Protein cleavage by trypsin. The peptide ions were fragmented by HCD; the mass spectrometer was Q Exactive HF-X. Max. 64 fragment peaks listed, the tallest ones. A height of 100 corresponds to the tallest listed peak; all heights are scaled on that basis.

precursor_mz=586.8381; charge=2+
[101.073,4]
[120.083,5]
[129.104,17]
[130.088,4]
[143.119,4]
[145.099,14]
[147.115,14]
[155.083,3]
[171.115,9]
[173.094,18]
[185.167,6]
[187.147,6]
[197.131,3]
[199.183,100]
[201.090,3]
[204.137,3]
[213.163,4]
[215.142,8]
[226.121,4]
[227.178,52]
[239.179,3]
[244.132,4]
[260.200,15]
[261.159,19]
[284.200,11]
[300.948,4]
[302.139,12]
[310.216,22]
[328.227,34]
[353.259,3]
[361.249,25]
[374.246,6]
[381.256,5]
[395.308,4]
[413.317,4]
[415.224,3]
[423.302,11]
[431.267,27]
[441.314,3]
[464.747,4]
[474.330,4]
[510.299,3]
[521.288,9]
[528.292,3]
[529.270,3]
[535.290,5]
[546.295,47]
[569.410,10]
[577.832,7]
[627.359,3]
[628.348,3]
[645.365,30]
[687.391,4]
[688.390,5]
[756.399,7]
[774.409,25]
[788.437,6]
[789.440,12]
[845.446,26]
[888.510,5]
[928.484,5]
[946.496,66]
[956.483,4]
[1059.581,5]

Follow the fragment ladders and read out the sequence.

The neutral mass calculated from the precursor m/z 586.8381 and charge 2+ is 1171.662 Da.

The y series goes from the C-terminus, and its starting value is water plus a proton (19.018):
y1 147.115: +128.097 = K
y2 261.159: +114.044 = N
y3 374.246: +113.087 = L/I
y4 431.267: +57.021 = G
y5 546.295: +115.028 = a gap consistent with D
y6 645.365: +99.070 = V
y7 774.409: +129.044 = E
y8 845.446: +71.037 = A
y9 946.496: +101.050 = T
y10 1059.581: +113.085 = L/I
MH+ exceeds the last y ion by 113.09, corresponding to L/I

With a proton (1.007) as the starting point, the b ladder from the N-terminus reads:
b2 227.178: +226.171 = a gap consistent with L/I + L/I
b3 328.227: +101.049 = T

The steps fix LLTAEV{115.028}GLNK, where a mass stands for residues that they leave open. L = Leu or Ile.

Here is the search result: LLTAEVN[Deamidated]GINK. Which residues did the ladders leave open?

115.028 = N[Deamidated] (calculated 115.027)
The peptide's calculated mass is 1171.645 Da.

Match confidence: 0.99
Fragment annotation: 129.104 [y1-H2O]; 130.088 [y1-NH3]; 143.119 [GI-CO internal]; 145.099 [TA-CO internal]; 147.115 [y1]; 155.083 [TA-H2O internal]; 171.115 [GI internal]; 173.094 [TA internal]; 187.147 [LT-CO internal]; 197.131 [LT-H2O internal]; 199.183 [a2]; 201.090 [AE internal]; 215.142 [LT internal]; 227.178 [b2]; 244.132 [y2-NH3]; 261.159 [y2]; 302.139 [TAE internal]; 310.216 [b3-H2O]; 328.227 [b3]; 374.246 [y3]; 381.256 [b4-H2O]; 415.224 [LTAE internal]; 431.267 [y4]; 464.747 [y9-H2O++]; 510.299 [b5-H2O]; 521.288 [y10-H2O++]; 529.270 [y5-NH3]; 546.295 [y5]; 577.832 [parent-H2O++]; 645.365 [y6]; 756.399 [y7-H2O]; 774.409 [y7]; 845.446 [y8]; 928.484 [y9-H2O]; 946.496 [y9]; 1059.581 [y10]